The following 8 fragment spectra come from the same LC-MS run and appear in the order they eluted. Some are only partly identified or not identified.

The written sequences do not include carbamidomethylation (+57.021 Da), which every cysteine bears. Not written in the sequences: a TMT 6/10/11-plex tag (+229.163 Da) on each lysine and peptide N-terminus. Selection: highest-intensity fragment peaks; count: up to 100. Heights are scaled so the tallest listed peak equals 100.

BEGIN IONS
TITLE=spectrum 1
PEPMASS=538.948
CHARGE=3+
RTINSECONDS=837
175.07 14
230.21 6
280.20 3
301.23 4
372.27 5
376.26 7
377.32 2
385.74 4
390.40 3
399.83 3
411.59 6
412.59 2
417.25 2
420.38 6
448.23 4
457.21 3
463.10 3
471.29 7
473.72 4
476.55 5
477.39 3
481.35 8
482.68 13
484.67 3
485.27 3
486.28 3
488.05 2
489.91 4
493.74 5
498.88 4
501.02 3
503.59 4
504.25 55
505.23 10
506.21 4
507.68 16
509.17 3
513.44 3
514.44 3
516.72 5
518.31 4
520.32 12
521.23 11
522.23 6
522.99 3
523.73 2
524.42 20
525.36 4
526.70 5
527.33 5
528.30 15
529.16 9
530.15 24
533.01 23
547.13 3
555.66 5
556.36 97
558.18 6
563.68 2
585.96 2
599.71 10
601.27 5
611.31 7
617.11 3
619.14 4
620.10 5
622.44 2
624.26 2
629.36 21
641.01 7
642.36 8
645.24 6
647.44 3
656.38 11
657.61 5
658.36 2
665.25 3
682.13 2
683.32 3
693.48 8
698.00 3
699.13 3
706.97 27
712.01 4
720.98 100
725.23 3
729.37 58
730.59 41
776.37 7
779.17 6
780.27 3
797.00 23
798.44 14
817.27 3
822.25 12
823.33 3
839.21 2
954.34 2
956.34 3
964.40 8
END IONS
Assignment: AAVSAFPTDSLER plus a sodium ion in place of a proton (+21.982 Da), site not determined, 90%
Assigned peaks:
175.07,y1
301.23,b1
372.27,b2
417.25,y3
471.29,b3
504.25,y4
505.23,y4 isotope
520.32,y9-H2O++
533.01,precursor-H2O+++
556.36,b9++
599.71,b10++
629.36,b5
656.38,b11++
720.98,b12++
776.37,b6
822.25,y7-NH3
823.33,y7-NH3 isotope

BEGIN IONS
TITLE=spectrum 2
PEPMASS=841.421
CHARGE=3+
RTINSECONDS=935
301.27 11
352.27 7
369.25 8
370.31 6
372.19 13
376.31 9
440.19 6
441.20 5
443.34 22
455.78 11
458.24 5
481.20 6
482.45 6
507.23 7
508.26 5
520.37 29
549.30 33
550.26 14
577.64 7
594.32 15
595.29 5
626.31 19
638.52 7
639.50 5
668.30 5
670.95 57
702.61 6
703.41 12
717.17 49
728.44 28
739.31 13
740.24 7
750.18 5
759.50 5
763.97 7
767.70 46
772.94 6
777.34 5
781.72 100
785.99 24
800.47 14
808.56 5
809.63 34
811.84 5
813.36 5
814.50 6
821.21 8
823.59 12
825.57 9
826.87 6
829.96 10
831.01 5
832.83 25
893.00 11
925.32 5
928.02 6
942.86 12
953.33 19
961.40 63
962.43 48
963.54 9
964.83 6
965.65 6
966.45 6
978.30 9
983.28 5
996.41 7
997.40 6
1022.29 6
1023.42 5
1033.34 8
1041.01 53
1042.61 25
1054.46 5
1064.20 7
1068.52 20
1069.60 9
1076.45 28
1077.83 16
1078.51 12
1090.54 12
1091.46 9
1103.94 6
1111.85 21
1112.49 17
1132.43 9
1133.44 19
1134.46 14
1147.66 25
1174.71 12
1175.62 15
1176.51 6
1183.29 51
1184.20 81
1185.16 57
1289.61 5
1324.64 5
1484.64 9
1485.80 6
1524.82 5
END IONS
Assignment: AAAPQAWAGPMEEPPQAQAPPR + a sodium ion in place of a proton (+21.982 Da) (site open), 90%
Assigned peaks:
301.27,b1
352.27,y3-NH3
369.25,y3
372.19,b2
440.19,y4
443.34,b3
668.30,b5
717.17,b12++
739.31,b6
740.24,b6 isotope
763.97,y14++
767.70,y7
781.72,b13++
829.96,b14++
928.02,y17++
942.86,b16++
961.40,y9
962.43,y9 isotope
978.30,b17++
996.41,b8
1068.52,b19-H2O++
1076.45,y20++
1077.83,b19++
1090.54,y10
1091.46,y10 isotope
1111.85,y21++
1174.71,b21++

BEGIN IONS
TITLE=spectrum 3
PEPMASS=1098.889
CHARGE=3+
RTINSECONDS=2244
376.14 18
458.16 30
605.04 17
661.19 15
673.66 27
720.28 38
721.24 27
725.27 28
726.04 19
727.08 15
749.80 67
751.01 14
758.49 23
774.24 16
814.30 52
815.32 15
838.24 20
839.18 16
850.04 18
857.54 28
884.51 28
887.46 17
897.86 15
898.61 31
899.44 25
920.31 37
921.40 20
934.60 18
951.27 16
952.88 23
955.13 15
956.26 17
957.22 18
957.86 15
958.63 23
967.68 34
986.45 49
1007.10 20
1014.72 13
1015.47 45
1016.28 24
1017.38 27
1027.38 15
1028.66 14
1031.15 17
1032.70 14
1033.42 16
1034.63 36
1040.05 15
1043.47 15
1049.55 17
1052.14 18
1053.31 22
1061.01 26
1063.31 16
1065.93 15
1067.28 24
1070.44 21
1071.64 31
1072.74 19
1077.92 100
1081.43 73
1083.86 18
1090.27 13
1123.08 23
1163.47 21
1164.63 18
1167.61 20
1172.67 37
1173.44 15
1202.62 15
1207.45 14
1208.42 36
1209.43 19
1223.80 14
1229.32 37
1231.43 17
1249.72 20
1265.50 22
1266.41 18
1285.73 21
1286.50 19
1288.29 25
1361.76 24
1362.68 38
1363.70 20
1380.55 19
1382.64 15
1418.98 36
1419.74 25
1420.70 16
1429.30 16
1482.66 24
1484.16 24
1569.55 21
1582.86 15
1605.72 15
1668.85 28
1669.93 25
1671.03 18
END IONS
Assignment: VLYDAEISQIHQ[+0.9840]SVTDTNVILSM[+15.9949]DNSR, 15% or VLYDAEISQ[+0.9840]IHQSVTDTNVILSM[+15.9949]DNSR, 10%
Assigned peaks for the first candidate:
376.14,y3
720.28,b4
725.27,y6
749.80,b11++
814.30,b12++
838.24,y7
898.61,y16++ or b14-H2O++
920.31,b6
921.40,b6 isotope
951.27,y8
957.86,b15++
967.68,y17++
1015.47,b16++ or b7-H2O
1033.42,b7 or y9-NH3
1065.93,b17++
1172.67,b19++
1229.32,b20++
1265.50,y11
1266.41,y11 isotope
1285.73,b21++
1288.29,y23++
1361.76,b10
1380.55,y12

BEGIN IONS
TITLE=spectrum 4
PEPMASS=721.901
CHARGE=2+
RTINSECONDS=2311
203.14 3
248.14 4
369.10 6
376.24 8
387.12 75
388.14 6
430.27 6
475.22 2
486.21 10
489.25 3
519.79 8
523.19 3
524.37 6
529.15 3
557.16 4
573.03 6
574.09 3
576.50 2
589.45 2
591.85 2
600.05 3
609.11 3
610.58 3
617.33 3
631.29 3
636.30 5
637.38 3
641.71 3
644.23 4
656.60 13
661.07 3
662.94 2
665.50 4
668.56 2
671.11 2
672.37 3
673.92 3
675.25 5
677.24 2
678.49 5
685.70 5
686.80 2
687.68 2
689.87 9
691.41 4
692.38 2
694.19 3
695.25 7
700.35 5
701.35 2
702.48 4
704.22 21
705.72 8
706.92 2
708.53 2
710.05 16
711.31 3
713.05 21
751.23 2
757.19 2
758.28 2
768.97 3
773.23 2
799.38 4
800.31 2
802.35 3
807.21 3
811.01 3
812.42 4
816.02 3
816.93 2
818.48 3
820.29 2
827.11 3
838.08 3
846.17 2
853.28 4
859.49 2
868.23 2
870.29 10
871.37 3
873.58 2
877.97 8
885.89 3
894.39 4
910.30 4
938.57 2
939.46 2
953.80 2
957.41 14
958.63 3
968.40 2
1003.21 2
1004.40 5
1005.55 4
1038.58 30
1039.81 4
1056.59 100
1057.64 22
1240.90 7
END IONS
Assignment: DLDLLASVPSPS, 99%
PTMs: only the fixed ones
Assigned peaks:
369.10,y4-H2O
387.12,y4
388.14,y4 isotope
430.27,a2
486.21,y5
644.23,y7
713.05,precursor-H2O++
799.38,b5
800.31,b5 isotope
870.29,y9 or b6
939.46,b7-H2O
957.41,b7
1038.58,b8-H2O
1056.59,b8
1057.64,b8 isotope

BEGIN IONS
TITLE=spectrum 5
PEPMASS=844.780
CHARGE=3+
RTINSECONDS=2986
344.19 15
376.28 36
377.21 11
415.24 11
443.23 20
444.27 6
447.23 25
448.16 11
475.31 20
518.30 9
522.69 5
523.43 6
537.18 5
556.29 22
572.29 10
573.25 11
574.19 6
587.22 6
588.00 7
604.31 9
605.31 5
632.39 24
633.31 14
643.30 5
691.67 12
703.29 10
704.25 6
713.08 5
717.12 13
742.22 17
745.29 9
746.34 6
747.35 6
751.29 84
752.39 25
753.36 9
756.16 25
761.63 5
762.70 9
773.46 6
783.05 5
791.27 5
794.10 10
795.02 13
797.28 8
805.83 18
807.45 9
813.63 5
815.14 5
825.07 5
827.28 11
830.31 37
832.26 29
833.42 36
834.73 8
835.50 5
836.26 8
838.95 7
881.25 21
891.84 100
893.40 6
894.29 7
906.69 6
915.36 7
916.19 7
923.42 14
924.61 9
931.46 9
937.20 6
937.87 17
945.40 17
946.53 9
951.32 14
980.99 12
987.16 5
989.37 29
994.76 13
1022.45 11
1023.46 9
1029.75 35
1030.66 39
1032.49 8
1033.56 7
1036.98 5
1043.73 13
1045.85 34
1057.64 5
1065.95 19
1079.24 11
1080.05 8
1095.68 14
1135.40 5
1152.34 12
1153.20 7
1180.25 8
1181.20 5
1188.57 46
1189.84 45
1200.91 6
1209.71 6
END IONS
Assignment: no reliable match

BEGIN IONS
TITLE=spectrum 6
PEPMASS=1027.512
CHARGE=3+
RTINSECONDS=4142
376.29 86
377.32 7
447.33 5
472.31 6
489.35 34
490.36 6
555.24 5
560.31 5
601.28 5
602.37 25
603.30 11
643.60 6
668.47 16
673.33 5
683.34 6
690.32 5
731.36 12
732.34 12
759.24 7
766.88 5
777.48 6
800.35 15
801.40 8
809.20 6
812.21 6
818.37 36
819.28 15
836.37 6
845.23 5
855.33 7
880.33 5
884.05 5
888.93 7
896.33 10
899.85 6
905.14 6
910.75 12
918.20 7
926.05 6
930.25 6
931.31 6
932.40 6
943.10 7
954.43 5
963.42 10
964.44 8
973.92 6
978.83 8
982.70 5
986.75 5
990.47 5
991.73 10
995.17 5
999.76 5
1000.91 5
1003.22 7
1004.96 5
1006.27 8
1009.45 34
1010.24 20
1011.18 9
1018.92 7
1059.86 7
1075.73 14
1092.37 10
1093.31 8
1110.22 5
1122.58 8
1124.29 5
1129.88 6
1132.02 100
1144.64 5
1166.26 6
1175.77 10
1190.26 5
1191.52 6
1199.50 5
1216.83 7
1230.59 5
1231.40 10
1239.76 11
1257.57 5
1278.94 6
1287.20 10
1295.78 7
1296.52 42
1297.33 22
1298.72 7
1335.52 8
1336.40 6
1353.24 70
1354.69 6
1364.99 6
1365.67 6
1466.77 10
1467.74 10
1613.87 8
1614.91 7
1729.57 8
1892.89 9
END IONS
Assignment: ELAEQYEN[+0.9840]EMFDYEQLSELLK, 70% or ELAEQ[+0.9840]YENEMFDYEQLSELLK, 20%
Assigned peaks for the first candidate:
376.29,y1
377.32,y1 isotope
489.35,y2
490.36,y2 isotope
602.37,y3
603.30,y3 isotope
731.36,y4
800.35,b5
818.37,y5
819.28,y5 isotope
963.42,b6
995.17,y14++
1075.73,b15++
1092.37,b7
1093.31,b7 isotope
1132.02,b16++
1175.77,b17++
1231.40,b18-H2O++ or b18-NH3++
1239.76,b18++
1296.52,b19++
1353.24,b20++
1466.77,y10
1467.74,b10
1613.87,y11
1614.91,y11 isotope
1729.57,b12
1892.89,b13

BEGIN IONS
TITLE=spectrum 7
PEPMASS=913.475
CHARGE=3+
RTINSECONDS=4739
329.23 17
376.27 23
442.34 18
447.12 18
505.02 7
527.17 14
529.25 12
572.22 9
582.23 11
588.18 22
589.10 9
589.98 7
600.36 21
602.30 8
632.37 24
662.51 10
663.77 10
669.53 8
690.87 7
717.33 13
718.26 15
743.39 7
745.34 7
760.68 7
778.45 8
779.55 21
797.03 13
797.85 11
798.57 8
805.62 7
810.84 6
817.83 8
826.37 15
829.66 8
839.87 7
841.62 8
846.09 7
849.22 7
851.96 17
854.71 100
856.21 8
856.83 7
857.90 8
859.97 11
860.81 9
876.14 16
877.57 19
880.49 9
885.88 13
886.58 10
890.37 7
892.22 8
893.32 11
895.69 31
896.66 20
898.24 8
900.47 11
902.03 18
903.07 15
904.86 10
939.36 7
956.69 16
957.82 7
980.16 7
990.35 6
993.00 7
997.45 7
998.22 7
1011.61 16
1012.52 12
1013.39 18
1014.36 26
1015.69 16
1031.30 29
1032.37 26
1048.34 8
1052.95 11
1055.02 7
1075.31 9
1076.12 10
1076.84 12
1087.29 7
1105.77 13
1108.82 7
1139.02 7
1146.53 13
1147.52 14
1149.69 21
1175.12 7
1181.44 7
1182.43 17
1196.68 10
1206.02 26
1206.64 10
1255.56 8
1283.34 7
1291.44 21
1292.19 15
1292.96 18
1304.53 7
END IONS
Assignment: VLSAPELLEFLEDQGEEGATLAR with a sodium ion in place of a proton (+21.982 Da) (unlocalised), 90%
Assigned peaks:
329.23,b1
442.34,b2
529.25,b3
588.18,y6
589.10,y6 isotope
600.36,b4
717.33,y7
779.55,y14++
797.03,b12++
826.37,b6
854.71,b13++
900.47,y16++
1011.61,b16++
1076.12,b17++
1105.77,y20++
1146.53,y11
1206.02,y22++

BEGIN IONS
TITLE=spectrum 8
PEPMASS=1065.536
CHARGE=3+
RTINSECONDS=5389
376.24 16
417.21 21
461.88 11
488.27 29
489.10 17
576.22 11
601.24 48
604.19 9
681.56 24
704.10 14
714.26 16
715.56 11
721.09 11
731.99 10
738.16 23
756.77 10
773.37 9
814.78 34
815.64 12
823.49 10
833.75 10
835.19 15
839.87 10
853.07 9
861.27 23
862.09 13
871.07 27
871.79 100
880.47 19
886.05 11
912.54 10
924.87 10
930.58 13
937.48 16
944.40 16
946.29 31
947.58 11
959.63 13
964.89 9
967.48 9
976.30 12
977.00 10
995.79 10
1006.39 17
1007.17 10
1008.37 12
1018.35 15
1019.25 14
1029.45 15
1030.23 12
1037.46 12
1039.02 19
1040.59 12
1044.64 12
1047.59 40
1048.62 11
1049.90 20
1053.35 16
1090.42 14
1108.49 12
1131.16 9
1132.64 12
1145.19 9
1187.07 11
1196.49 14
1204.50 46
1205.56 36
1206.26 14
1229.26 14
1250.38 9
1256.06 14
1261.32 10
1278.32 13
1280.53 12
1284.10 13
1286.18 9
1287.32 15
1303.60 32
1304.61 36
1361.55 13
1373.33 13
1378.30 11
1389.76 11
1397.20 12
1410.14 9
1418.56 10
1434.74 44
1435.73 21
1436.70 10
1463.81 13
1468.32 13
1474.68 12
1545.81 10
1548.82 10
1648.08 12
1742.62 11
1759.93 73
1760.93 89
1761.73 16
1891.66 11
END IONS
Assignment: FDLDGDNPEEIATIMVN[+0.9840]NDFILAIER, 75% or FDLDGDNPEEIATIMVNN[+0.9840]DFILAIER, 10% or FDLDGDNPEEIATIMVNNDFILAIER selected as M+1, 10%
Assigned peaks for the first candidate:
417.21,y3
488.27,y4
601.24,y5
714.26,y6
814.78,b13-H2O++
880.47,b14++
946.29,b15++
1006.39,b7
1090.42,y9
1204.50,a9
1205.56,y10
1304.61,y11
1361.55,b10
1389.76,b23++
1410.14,y25++
1435.73,y12
1436.70,y12 isotope
1474.68,b11
1545.81,b12
1548.82,y13
1759.93,b14
1760.93,b14 isotope

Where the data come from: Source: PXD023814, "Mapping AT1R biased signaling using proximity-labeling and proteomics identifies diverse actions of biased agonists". Sample: Homo sapiens. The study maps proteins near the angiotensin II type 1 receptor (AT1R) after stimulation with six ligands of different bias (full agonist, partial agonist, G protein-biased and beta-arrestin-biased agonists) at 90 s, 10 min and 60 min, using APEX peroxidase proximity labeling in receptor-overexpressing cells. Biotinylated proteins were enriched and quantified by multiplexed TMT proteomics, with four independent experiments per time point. Enzyme: trypsin. Tandem mass spectra were obtained by CID. Fragment masses are of low resolution, good to about 0.5 m/z.